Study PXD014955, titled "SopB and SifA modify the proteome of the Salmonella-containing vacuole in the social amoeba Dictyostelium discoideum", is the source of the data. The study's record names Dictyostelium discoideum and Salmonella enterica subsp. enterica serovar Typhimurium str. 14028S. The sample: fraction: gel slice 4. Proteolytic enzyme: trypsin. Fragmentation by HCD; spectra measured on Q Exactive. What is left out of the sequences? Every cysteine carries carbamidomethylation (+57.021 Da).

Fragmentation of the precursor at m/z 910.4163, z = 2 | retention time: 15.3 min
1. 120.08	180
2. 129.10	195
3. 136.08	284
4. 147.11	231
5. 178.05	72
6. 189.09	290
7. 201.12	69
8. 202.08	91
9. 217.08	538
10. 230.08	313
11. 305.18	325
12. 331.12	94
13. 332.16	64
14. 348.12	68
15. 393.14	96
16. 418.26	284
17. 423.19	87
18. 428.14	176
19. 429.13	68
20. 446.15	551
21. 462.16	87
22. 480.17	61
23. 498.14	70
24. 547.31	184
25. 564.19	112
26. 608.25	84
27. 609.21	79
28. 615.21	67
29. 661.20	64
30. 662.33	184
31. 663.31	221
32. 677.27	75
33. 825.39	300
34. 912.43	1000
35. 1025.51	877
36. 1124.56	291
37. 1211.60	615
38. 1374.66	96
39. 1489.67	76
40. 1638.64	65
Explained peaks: 147.11 y1 | 305.18 y3 | 418.26 y4 | 547.31 y5 | 662.33 y6 | 825.39 y7 | 912.43 y8 | 1025.51 y9 | 1211.60 y11 | 1374.66 y12 | 217.08 b2 | 331.12 b3 | 446.15 b4 | 609.21 b5 | 129.10 y1-H2O | 201.12 y2-NH3 | 428.14 b4-H2O | 429.13 b4-NH3 | 189.09 a2 | 202.08 int. ND-CO | 230.08 int. ND | 393.14 int. NDY | 136.08 immonium Y
Leading candidate: SENDYSVISYDELSAK (confidence 0.99)
PTMs: none; Molecular formula: C78H118N18O32; Precursor error: +1.1 ppm; Cleavages seen: 12 of 15; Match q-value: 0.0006; Protein: Alpha-actinin A (abpA, P05095); Position in protein: 574-589; Order taken from the database: S1-E2, S6-V7, S14-A15